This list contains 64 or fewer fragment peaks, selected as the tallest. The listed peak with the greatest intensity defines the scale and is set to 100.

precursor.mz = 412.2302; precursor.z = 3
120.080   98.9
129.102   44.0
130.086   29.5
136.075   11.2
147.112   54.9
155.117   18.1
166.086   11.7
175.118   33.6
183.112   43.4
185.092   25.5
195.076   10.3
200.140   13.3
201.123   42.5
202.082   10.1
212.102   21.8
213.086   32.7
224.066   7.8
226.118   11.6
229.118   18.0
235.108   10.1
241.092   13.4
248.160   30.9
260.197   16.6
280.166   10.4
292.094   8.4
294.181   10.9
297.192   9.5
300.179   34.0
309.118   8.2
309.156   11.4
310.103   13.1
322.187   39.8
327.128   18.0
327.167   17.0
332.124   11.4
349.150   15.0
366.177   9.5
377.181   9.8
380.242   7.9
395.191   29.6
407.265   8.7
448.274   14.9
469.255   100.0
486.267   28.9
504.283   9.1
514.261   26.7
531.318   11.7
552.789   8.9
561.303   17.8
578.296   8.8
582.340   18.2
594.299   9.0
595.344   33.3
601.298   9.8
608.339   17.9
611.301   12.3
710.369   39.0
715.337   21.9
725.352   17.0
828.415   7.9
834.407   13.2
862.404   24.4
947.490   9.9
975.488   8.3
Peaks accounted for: 147.11 y1 +K, 260.20 y2 +L, 407.27 y3 +F, 608.34 y5 +SN, 561.30 y9²⁺, 229.12 b2 +LD, 514.26 b4 +RE, 828.42 b7 +ISN, 975.49 b8 +F, 129.10 y1-H2O, 130.09 y1-NH3, 504.28 y4-NH3, 552.79 y9-NH3²⁺, 201.12 a2, 486.27 a4, 947.49 a8, 349.15 internal SNF, 120.08 imm F
Leading candidate: LDREISNFLK 0.99
PTMs: none; Formula: C55H91N15O17; Monoisotopic mass: 1233.6717 Da; Precursor mass error: -2.4 ppm; Bond coverage: 7 of 9; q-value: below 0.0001; Protein's organism: Homo sapiens; Neutral mass: 1233.669 Da

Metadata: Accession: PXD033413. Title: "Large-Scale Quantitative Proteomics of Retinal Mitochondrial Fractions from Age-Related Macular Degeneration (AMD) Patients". The sample was taken from Homo sapiens. Experimental condition: material: retinal pigment epithelium, organelle-enriched fraction; clinical group: early AMD (Minnesota Grading System stage 2). Digestion was done with trypsin. Note that the instrument was Orbitrap Fusion Lumos.